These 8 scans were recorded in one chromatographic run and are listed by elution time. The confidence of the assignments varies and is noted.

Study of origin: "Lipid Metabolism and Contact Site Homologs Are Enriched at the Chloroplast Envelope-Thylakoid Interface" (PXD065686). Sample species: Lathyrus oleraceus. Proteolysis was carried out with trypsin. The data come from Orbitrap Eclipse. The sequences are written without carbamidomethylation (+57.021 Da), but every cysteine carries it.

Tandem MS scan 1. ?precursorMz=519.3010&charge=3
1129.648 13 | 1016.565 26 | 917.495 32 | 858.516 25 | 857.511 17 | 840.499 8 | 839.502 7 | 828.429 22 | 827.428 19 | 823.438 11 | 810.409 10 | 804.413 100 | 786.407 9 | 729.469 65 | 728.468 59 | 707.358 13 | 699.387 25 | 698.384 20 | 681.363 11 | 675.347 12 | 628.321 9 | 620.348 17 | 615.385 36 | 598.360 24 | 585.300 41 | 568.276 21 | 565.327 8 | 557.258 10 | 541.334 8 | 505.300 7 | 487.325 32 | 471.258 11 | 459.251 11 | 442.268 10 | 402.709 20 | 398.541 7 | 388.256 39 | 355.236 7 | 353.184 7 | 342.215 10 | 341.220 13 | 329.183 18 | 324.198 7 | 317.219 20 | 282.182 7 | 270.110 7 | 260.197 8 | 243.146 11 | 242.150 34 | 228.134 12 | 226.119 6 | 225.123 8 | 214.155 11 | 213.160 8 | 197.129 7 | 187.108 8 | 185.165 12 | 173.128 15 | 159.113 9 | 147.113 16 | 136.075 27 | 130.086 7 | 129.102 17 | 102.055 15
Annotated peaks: 102.055 immonium E, 129.102 y1-H2O, 130.086 y1-NH3, 147.113 y1, 159.113 y3++, 226.119 b2-NH3, 228.134 VAG internal, 242.150 AGL internal, 243.146 b2, 260.197 y2, 317.219 y3, 341.220 LQV internal, 342.215 b3, 388.256 y4, 471.258 b4, 487.325 y5, 568.276 b5-NH3, 585.300 b5, 598.360 y6-NH3, 615.385 y6, 681.363 b6-NH3, 698.384 b6, 699.387 b6 M+1, 728.468 y7, 729.469 y7 M+1, 827.428 b7, 828.429 b7 M+1, 839.502 y8-H2O, 840.499 y8-H2O M+1, 857.511 y8, 858.516 y8 M+1
Candidate sequences:
1) NKVENLELQVAGLK isolated at M+1 (99%)
Calculated mass: 1553.8777 Da; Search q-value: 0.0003; From protein: Uncharacterized protein (KIW84_064008, A0A9D4WBJ9); Location: 504-517

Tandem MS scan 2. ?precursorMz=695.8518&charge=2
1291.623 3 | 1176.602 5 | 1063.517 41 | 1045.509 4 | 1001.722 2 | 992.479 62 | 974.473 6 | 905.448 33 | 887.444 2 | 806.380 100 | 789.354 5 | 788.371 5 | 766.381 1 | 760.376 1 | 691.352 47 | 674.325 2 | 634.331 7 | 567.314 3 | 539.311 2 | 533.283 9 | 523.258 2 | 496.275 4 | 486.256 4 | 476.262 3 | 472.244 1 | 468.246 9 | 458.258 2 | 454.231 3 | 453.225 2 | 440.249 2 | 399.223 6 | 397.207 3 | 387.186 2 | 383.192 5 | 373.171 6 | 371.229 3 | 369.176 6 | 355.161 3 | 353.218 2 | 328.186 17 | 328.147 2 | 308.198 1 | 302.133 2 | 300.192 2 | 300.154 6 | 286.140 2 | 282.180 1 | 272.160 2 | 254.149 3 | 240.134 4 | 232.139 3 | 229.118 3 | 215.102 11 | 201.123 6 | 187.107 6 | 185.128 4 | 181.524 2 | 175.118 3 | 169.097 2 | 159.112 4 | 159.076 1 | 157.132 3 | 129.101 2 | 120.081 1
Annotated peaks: 120.081 immonium F, 157.132 IA-CO internal, 159.076 AS internal, 175.118 y1, 185.128 IA internal, 187.107 a2, 201.123 DI-CO internal, 215.102 b2, 229.118 DI internal, 232.139 y2, 254.149 IAS-H2O internal, 272.160 IAS internal, 300.154 DIA internal, 300.192 a3, 302.133 SVN(deam) internal, 328.186 b3, 371.229 a4, 373.171 ASVN(deam) internal, 387.186 DIAS internal, 399.223 b4, 453.225 y9++, 458.258 a5, 468.246 b5-H2O, 476.262 y4, 486.256 b5, 523.258 y11-H2O++, 533.283 y5, 567.314 b6-H2O, 634.331 y6, 674.325 y7-NH3, 691.352 y7, 788.371 y8-H2O, 789.354 y8-NH3, 806.380 y8, 887.444 y9-H2O, 905.448 y9, 974.473 y10-H2O, 992.479 y10, 1045.509 y11-H2O, 1063.517 y11, 1176.602 y12, 1291.623 y13
Candidate sequences:
1) VDIASVN(deam)GTGPFGR (99%)
Calculated mass: 1389.6888 Da; Error: +0.1 ppm; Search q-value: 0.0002; From protein: Dihydrolipoamide acetyltransferase component of pyruvate dehydrogenase complex (KIW84_066128, A0A9D4WGX6); Location: 200-213

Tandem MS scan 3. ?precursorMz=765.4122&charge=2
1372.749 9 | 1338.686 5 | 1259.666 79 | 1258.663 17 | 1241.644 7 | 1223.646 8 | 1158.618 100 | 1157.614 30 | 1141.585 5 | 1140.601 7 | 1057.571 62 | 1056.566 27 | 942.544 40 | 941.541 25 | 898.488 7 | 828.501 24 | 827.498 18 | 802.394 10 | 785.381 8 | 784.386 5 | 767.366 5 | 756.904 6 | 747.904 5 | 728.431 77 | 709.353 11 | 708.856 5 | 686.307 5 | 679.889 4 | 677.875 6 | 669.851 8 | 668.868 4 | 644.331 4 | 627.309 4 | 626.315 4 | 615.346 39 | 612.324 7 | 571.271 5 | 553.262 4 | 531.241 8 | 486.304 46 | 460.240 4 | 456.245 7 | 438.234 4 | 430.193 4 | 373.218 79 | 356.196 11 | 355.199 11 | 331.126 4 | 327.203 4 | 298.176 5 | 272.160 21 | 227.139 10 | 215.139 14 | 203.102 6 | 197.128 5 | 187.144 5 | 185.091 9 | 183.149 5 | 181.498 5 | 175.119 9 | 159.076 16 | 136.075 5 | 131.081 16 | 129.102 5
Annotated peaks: 131.081 a2, 159.076 b2, 175.119 y1, 185.091 TT-H2O internal, 187.144 LT-CO internal, 197.128 LT-H2O internal, 203.102 TT internal, 215.139 LT internal, 272.160 b3, 327.203 NVI internal, 331.126 TN(deam)N internal, 355.199 b4-H2O, 356.196 y3-NH3, 373.218 y3, 430.193 TN(deam)NV internal, 456.245 b5-H2O, 486.304 y4, 571.271 b6-H2O, 615.346 y5, 728.431 y6, 756.904 precursor-NH3++, 784.386 b8-H2O, 802.394 b8, 827.498 y7, 941.541 y8, 1056.566 y9, 1157.614 b11, 1241.644 y11-NH3, 1258.663 y11, 1338.686 b13-NH3
Candidate sequences:
1) SALTTN(deam)NVIELPTR (99%)
Calculated mass: 1528.8097 Da; Error: +0.1 ppm; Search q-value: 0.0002; From protein: Protein hhl1 (KIW84_052824, A0A9D4WT78); Location: 173-186

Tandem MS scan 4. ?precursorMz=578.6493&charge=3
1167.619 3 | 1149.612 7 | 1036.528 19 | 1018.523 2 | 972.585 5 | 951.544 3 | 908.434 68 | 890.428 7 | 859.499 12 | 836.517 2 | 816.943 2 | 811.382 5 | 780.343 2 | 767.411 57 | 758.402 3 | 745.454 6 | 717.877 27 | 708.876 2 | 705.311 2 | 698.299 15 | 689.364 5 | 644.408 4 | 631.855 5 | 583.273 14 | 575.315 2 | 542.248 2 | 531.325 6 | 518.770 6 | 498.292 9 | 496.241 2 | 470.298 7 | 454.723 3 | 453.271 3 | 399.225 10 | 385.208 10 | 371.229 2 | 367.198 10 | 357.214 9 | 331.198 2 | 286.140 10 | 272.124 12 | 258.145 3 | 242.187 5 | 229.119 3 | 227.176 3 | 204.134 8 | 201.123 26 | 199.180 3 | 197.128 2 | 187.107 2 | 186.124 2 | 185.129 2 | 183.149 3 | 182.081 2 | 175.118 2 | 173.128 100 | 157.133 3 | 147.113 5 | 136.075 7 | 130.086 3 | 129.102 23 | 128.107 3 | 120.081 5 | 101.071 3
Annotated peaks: 129.102 y1-H2O, 130.086 y1-NH3, 136.075 immonium Y, 147.113 y1, 173.128 a2, 186.124 y2-H2O, 187.107 y2-NH3, 199.180 LL-CO internal, 201.123 b2, 204.134 y2, 227.176 LL internal, 229.119 DL internal, 242.187 LK internal, 272.124 VGD internal, 286.140 GDL internal, 357.214 b4, 367.198 y3, 385.208 VGDL internal, 399.225 GDLL internal, 454.723 y8++, 470.298 DLLK internal, 496.241 y4, 518.770 y9++, 542.248 PLN(deam)SE internal, 575.315 y10++, 583.273 y5, 631.855 y11++, 689.364 y12++, 698.299 y6, 705.311 PLN(deam)SEY internal, 708.876 y13-H2O++, 717.877 y13++, 758.402 y14-H2O++, 767.411 y14++, 811.382 y7, 816.943 y15++, 890.428 y8-H2O, 908.434 y8, 1018.523 y9-H2O, 1036.528 y9, 1149.612 y10
Candidate sequences:
1) TVVGDLLKPLN(deam)SEYGK (99%)
Calculated mass: 1732.9247 Da; Error: +0.8 ppm; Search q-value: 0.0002; From protein: Photosystem II reaction center protein H (psbH, D5MAL9); Location: 17-32

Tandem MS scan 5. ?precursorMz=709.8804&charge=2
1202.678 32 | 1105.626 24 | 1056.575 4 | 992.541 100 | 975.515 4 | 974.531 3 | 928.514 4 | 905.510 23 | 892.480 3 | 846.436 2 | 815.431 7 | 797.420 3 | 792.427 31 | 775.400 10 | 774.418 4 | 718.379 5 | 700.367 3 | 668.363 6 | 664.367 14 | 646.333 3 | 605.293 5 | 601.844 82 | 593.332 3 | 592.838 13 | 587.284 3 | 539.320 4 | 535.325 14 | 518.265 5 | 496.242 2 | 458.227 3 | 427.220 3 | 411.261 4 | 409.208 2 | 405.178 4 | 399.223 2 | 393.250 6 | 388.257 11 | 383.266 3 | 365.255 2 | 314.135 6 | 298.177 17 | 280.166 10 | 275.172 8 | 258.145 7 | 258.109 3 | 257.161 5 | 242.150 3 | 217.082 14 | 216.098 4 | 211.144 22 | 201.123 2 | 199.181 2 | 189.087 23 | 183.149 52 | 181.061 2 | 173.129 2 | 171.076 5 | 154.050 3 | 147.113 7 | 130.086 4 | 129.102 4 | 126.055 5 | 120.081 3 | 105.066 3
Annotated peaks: 120.081 immonium F, 129.102 y1-H2O, 130.086 y1-NH3, 147.113 y1, 173.129 LS-CO internal, 183.149 PL-CO internal, 189.087 a2, 201.123 LS internal, 211.144 PL internal, 217.082 b2, 242.150 IQ internal, 257.161 y2-H2O, 258.109 QE internal, 258.145 y2-NH3, 275.172 y2, 280.166 PLS-H2O internal, 298.177 PLS internal, 314.135 b3, 388.257 y3, 399.223 a4, 405.178 QEF internal, 409.208 b4-H2O, 411.261 PLSI internal, 427.220 b4, 458.227 SIQE internal, 496.242 b5-H2O, 518.265 IQEF internal, 535.325 y4, 539.320 PLSIQ internal, 592.838 y10-H2O++, 593.332 y10-NH3++, 601.844 y10++, 664.367 y5, 668.363 PLSIQE internal, 774.418 y6-H2O, 775.400 y6-NH3, 792.427 y6, 905.510 y7, 974.531 y8-H2O, 975.515 y8-NH3, 992.541 y8, 1105.626 y9, 1202.678 y10
Candidate sequences:
1) SQ(deam)PLSIQEFLQK (98%)
Calculated mass: 1417.7453 Da; Error: +0.7 ppm; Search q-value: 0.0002; From protein: NAD(P)-binding domain-containing protein (KIW84_075688, A0A9D4ZZT6); Location: 254-265

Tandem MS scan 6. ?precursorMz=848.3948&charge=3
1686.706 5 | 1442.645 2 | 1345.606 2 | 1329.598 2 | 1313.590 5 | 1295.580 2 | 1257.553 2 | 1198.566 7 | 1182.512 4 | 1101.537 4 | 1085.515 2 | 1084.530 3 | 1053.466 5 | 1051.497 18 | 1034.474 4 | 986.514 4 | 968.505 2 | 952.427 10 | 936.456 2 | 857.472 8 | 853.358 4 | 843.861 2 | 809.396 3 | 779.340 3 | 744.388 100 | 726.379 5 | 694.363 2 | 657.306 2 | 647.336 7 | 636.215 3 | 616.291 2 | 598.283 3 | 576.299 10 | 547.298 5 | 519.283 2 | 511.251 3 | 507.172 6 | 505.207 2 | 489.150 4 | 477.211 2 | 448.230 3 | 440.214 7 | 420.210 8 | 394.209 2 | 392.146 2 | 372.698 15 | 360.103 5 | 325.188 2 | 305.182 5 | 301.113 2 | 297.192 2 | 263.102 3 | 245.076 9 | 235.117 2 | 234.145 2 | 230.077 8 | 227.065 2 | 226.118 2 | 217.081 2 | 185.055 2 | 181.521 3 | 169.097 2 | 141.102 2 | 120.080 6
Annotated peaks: 120.080 immonium F, 141.102 PA-CO internal, 169.097 PA internal, 217.081 DE-CO internal, 226.118 PAG internal, 227.065 DE-H2O internal, 230.077 b2, 234.145 y2, 235.117 PH internal, 245.076 DE internal, 263.102 FD internal, 301.113 b3, 305.182 y3, 325.188 PAGV internal, 360.103 DED internal, 372.698 y8++, 392.146 FDE internal, 420.210 y4, 440.214 PAGVD internal, 448.230 PHNV internal, 477.211 a5, 505.207 b5, 507.172 FDED internal, 511.251 PAGVDA internal, 519.283 y5, 547.298 PHNVV internal, 576.299 y6, 647.336 y7, 657.306 b12++, 694.363 PHNVVF internal, 726.379 y8-H2O, 744.388 y8, 779.340 b14++, 843.861 b15++, 853.358 b8, 857.472 y9, 952.427 b9, 968.505 y10-H2O, 986.514 y10, 1034.474 b10-NH3, 1051.497 b10, 1101.537 y11, 1198.566 b11, 1295.580 b12-H2O, 1313.590 b12, 1345.606 y13, 1442.645 b13, 1686.706 b15
Candidate sequences:
1) N(deam)NAGFPHNVVFDEDEIPAGVDASK (70%)
2) NN(deam)AGFPHNVVFDEDEIPAGVDASK (30%)

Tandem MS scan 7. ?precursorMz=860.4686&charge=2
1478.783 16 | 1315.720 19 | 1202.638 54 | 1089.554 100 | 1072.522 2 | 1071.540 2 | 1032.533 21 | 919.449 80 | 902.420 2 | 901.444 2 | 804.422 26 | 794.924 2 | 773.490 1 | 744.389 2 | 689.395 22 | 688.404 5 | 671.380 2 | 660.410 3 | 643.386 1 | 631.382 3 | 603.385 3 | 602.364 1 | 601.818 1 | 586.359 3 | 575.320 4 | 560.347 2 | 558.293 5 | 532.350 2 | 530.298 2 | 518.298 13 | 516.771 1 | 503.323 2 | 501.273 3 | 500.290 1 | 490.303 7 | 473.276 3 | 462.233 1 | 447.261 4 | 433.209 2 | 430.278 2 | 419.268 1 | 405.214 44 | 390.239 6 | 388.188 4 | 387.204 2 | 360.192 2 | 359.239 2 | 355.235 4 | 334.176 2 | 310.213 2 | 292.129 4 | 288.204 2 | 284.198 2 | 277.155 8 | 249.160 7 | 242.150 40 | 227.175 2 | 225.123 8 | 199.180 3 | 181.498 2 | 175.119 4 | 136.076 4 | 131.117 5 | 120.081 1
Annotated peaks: 136.076 immonium Y, 175.119 y1, 199.180 LL-CO internal, 225.123 b2-NH3, 227.175 LL internal, 242.150 b2, 249.160 YL-CO internal, 277.155 YL internal, 284.198 LLG internal, 288.204 y2, 292.129 QY internal, 359.239 y3, 387.204 b3-H2O, 388.188 b3-NH3, 390.239 YLL internal, 405.214 b3, 430.278 y4, 447.261 YLLG internal, 490.303 a4, 500.290 b4-H2O, 501.273 b4-NH3, 516.771 y10++, 518.298 b4, 601.818 y12++, 602.364 y6, 603.385 a5, 631.382 b5, 660.410 a6, 671.380 b6-NH3, 688.404 b6, 689.395 y7, 794.924 y15-H2O++, 804.422 y8, 901.444 y9-H2O, 902.420 y9-NH3, 919.449 y9, 1032.533 y10, 1071.540 y11-H2O, 1072.522 y11-NH3, 1089.554 y11, 1202.638 y12, 1315.720 y13, 1478.783 y14
Candidate sequences:
1) LQYLLGIN(deam)DSTAAALR (99%)
Calculated mass: 1718.9203 Da; Error: +1.4 ppm; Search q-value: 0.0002

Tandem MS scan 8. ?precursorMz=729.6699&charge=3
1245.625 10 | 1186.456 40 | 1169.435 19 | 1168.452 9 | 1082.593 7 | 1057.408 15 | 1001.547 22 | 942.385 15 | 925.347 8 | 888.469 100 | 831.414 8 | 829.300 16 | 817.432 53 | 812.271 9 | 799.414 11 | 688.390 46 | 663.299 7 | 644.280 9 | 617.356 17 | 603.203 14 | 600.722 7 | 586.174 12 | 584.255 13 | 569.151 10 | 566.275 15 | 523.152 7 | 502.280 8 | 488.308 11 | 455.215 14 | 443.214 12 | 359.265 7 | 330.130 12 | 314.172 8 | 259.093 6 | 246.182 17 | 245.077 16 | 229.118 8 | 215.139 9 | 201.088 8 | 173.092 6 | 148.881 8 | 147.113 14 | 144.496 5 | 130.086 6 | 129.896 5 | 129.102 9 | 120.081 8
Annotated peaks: 129.102 y1-H2O, 130.086 y1-NH3, 147.113 y1, 173.092 AE-CO internal, 201.088 AE internal, 229.118 LD internal, 245.077 DE internal, 246.182 y2, 259.093 EE internal, 314.172 ELA internal, 330.130 EAE internal, 359.265 y3, 443.214 ELAE internal, 455.215 PELD internal, 488.308 y4, 584.255 PELDE internal, 586.174 b6-NH3, 603.203 b6, 617.356 y5, 688.390 y6, 799.414 y7-H2O, 812.271 b8-NH3, 817.432 y7, 829.300 b8, 888.469 y8, 925.347 b9-NH3, 942.385 b9, 1001.547 y9, 1057.408 b10, 1168.452 b11-H2O, 1169.435 b11-NH3, 1186.456 b11, 1245.625 y11
Candidate sequences:
1) N(deam)GDNNSPELDELAEAEELVK (85%)
2) NGDN(deam)NSPELDELAEAEELVK (5%)
Calculated mass: 2185.9863 Da; Error: +0.7 ppm; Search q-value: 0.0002; From protein: GDT1 family protein (KIW84_061298, A0A9D4W3E5); Location: 279-298